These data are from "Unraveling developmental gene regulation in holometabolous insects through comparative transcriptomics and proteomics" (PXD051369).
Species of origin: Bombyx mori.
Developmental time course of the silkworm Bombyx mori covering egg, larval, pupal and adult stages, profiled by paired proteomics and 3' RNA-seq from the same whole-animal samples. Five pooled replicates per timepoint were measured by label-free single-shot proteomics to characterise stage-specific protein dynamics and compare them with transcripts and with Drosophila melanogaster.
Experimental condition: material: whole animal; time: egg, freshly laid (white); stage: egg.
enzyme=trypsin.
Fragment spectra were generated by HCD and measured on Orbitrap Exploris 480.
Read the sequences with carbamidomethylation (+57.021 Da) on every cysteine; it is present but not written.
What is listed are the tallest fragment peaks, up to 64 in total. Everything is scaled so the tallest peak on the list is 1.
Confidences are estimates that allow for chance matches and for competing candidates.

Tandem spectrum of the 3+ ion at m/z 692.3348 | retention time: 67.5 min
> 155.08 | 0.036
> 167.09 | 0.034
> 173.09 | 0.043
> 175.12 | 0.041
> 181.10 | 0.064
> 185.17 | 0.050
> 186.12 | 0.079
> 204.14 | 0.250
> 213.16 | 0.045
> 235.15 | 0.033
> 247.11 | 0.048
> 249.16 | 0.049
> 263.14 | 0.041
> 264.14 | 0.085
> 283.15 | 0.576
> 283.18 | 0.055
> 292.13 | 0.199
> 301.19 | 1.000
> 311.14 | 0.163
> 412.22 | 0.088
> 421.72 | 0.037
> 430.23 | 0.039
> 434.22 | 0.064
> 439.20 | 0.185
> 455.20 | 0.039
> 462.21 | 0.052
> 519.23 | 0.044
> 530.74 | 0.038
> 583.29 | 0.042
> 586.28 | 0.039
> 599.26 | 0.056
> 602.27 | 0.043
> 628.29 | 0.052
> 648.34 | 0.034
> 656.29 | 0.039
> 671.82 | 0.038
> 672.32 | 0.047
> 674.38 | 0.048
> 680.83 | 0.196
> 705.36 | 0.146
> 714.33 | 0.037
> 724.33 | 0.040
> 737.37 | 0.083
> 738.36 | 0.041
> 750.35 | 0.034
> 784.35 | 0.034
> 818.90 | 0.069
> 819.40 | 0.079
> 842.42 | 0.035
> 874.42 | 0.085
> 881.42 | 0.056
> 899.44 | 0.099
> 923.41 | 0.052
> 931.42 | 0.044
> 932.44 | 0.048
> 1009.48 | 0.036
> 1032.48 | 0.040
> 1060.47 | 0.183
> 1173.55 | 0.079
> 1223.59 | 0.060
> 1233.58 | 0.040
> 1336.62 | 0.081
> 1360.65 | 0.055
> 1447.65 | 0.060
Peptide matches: {"FYQYIHD[-18.0106]QVGHGAFEPGK": "high"}
Modifications: dehydration on D7
Molecular formula: C98H131N25O26
Calculated monoisotopic mass: 2073.9697 Da
Precursor error: +6.2 ppm
Bond coverage: 12 of 17
Source protein: Egg-specific protein (693022, Q17219)
Residues: 377-394
Precursor neutral mass: 2073.983 Da
Residues whose order the peaks leave open: F1-Y2, D7-V9, A13-F14, G17-K18
Identified fragments:
> 155.08 | 0.036 internal PG
> 167.09 | 0.034 none
> 173.09 | 0.043 none
> 175.12 | 0.041 none
> 181.10 | 0.064 none
> 185.17 | 0.050 none
> 186.12 | 0.079 y(2)-H2O+
> 204.14 | 0.250 y(2)+
> 213.16 | 0.045 none
> 235.15 | 0.033 none
> 247.11 | 0.048 none
> 249.16 | 0.049 none
> 263.14 | 0.041 none
> 264.14 | 0.085 internal YQ-CO
> 283.15 | 0.576 a(2)+
> 283.18 | 0.055 y(3)-H2O+
> 292.13 | 0.199 internal YQ
> 301.19 | 1.000 y(3)+
> 311.14 | 0.163 b(2)+
> 412.22 | 0.088 y(4)-H2O+
> 421.72 | 0.037 y(8)++
> 430.23 | 0.039 y(4)+
> 434.22 | 0.064 none
> 439.20 | 0.185 b(3)+
> 455.20 | 0.039 internal YQY
> 462.21 | 0.052 internal HD[-18.0106]QV
> 519.23 | 0.044 none
> 530.74 | 0.038 none
> 583.29 | 0.042 none
> 586.28 | 0.039 none
> 599.26 | 0.056 none
> 602.27 | 0.043 b(4)+
> 628.29 | 0.052 none
> 648.34 | 0.034 y(6)+
> 656.29 | 0.039 none
> 671.82 | 0.038 y(13)-H2O++
> 672.32 | 0.047 y(13)-H2O++ iso1
> 674.38 | 0.048 none
> 680.83 | 0.196 y(13)++
> 705.36 | 0.146 y(7)+
> 714.33 | 0.037 b(12)++
> 724.33 | 0.040 none
> 737.37 | 0.083 y(14)++
> 738.36 | 0.041 none
> 750.35 | 0.034 none
> 784.35 | 0.034 none
> 818.90 | 0.069 y(15)++
> 819.40 | 0.079 y(15)++ iso1
> 842.42 | 0.035 y(8)+
> 874.42 | 0.085 y(16)-NH3++
> 881.42 | 0.056 none
> 899.44 | 0.099 y(9)+
> 923.41 | 0.052 none
> 931.42 | 0.044 b(7)-H2O+
> 932.44 | 0.048 none
> 1009.48 | 0.036 none
> 1032.48 | 0.040 none
> 1060.47 | 0.183 none
> 1173.55 | 0.079 none
> 1223.59 | 0.060 y(12)+
> 1233.58 | 0.040 b(10)+
> 1336.62 | 0.081 none
> 1360.65 | 0.055 y(13)+
> 1447.65 | 0.060 none